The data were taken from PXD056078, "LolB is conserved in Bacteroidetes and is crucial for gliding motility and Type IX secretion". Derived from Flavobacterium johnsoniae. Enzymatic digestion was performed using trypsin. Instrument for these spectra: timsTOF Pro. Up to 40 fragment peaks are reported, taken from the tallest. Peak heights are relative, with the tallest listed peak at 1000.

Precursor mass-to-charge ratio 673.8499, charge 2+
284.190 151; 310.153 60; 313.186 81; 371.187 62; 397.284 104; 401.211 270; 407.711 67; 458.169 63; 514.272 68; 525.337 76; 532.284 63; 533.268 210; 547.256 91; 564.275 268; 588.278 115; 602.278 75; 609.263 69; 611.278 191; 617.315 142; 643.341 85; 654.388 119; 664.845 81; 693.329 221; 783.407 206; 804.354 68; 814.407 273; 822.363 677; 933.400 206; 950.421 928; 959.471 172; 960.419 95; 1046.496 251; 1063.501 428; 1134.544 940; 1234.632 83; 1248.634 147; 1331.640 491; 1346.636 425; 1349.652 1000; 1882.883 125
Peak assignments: ALQ internal 313.186; b4 397.284; y3 401.211; b5 525.337; y4-NH3 547.256; y4 564.275; b6 654.388; precursor-H2O++ 664.845; y5 693.329; y6-H2O 804.354; y6 822.363; y7-NH3 933.400; y7 950.421; y8-NH3 1046.496; y8 1063.501; y9 1134.544
Assignment: VIALQEEYPER [99%]
Calculated mass: 1345.6878 Da
Precursor mass error: -1.9 ppm
Intensity explained: 52%
Backbone bonds with an ion: 7 of 10
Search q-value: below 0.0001
Protein's organism: Flavobacterium johnsoniae